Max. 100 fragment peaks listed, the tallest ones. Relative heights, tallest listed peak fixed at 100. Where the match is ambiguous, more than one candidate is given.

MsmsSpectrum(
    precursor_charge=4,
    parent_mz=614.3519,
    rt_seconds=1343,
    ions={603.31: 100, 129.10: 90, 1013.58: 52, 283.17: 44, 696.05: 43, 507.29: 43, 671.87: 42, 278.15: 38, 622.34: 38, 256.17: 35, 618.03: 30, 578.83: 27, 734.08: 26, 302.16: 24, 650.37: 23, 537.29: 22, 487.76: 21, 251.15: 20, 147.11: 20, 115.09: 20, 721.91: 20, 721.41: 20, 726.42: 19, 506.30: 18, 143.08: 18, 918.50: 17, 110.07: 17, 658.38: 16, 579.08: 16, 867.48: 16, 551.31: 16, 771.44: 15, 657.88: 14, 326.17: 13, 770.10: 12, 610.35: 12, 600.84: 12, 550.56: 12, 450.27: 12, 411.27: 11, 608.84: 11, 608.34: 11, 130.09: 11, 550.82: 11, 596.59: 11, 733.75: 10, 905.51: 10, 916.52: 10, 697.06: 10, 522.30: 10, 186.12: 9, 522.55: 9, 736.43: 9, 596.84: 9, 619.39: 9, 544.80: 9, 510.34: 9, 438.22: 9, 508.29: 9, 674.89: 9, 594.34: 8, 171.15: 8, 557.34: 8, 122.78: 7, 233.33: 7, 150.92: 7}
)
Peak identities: [(603.31, "y5"), (129.10, "y1-H2O"), (1013.58, "y9"), (283.17, "int PGK"), (696.05, "y18+++"), (507.29, "y9++"), (671.87, "b12++"), (278.15, "y2"), (622.34, "b11++"), (256.17, "b3"), (618.03, "b17+++"), (578.83, "y20++++"), (734.08, "y19+++ isotope"), (302.16, "y5++"), (650.37, "y17+++"), (251.15, "int LH"), (147.11, "y1"), (115.09, "a2"), (721.91, "b13++ isotope"), (721.41, "b13++"), (726.42, "b20+++"), (506.30, "b5"), (143.08, "b2"), (918.50, "y16++"), (110.07, "immonium H"), (579.08, "y20++++ isotope"), (771.44, "y20+++"), (326.17, "int PVE"), (770.10, "b21+++"), (550.56, "y19++++"), (450.27, "y12+++"), (411.27, "int PGKK"), (130.09, "y1-NH3"), (550.82, "y19++++ isotope"), (733.75, "y19+++"), (916.52, "y8"), (186.12, "int GK"), (619.39, "b6"), (544.80, "b10-H2O++"), (508.29, "int HIKE"), (674.89, "y12++")]
Assignment: AALLHIKETEHVVPGKKPVEMK
ID confidence: firm, 99%
Formula: C111H188N30O30S | Monoisotopic mass: 2453.3828 Da | Precursor mass error: -1.8 ppm | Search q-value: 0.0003 | Protein match: Propanediol dehydratase medium subunit PduD (pduD, A0A4P9C8G2) | Protein positions: 198-219 | Neutral mass: 2453.378 Da

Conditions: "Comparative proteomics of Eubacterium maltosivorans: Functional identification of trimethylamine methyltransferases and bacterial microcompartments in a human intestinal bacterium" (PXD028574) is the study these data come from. The sample analysed here came from Eubacterium maltosivorans. Sample details: material: cells; medium: basal medium with 2.5 g/L peptone and 2.5 g/L yeast extract; treatment: carnitine; dose: 20 mM; time: late exponential phase. The proteins had been digested by trypsin. Acquired on Orbitrap Exploris 480 with HCD.